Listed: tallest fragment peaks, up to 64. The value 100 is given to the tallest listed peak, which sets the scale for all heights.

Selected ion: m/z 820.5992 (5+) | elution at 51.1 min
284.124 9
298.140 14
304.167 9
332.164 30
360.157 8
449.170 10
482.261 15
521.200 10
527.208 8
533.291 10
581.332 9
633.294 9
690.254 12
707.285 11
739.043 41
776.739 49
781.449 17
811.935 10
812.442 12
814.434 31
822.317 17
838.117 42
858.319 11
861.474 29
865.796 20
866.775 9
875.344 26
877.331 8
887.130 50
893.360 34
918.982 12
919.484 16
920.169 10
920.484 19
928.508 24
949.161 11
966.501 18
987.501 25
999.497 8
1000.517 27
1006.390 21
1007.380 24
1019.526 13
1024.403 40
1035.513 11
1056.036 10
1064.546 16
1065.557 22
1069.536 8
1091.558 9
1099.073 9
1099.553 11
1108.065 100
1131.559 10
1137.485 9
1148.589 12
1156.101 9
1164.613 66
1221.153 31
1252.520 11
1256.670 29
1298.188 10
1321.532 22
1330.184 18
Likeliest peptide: SVGADNYDAMLDSVM[Oxidation]ALISQYDVGRDKTHFSIVTYAK at M+2
How sure: 0.99
Molecular formula: C179H278N46O60S2
Share of listed intensity explained: 81%
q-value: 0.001
Protein match: VWFA domain-containing protein (PMEA_00009234, A0AAU9WQ06)
Position in protein: 32-68
Stretches of unproven order: S1-D8, S13-V14, G24-T28, S31-I32, T34-K37
Ions assigned:
ion	m/z
y19++	1108.065
y20++	1164.613
y23+++	887.130
y20+++	776.739
y22+++	838.117
y19+++	739.043
b10+	1024.403
b9+	893.360
y21+++	814.434
y21++	1221.153
int M[Oxidation]AL	332.164
y22++	1256.670
y15++	861.474
y17++	1000.517
b9-H2O+	875.344
y26+++	987.501
y8+	928.508
b10-NH3+	1007.380
b13-H2O+	1321.532
y9+	1065.557
b10-H2O+	1006.390
y23++	1330.184
y7+	781.449
b8+	822.317
y16++ 13C	919.484
y18++	1064.546
y4+	482.261
y16++	918.982
y14++ 13C	812.442
y25+++	949.161
b12+	1252.520
y19-NH3++	1099.553
int DSVM[Oxidation]	449.170
y9++	533.291
y14++	811.935
y18-NH3++	1056.036
y23-CH4SO++	1298.188
y20-NH3++	1156.101
b11+	1137.485
y5+	581.332
y19-H2O++	1099.073
int MLD	360.157
b6-NH3+	527.208

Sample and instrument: The sample was prepared from Pocillopora acuta. The sample: material: whole larvae (pool of 10); time: planula larva. Protease: trypsin. These are HCD spectra acquired on Q Exactive HF.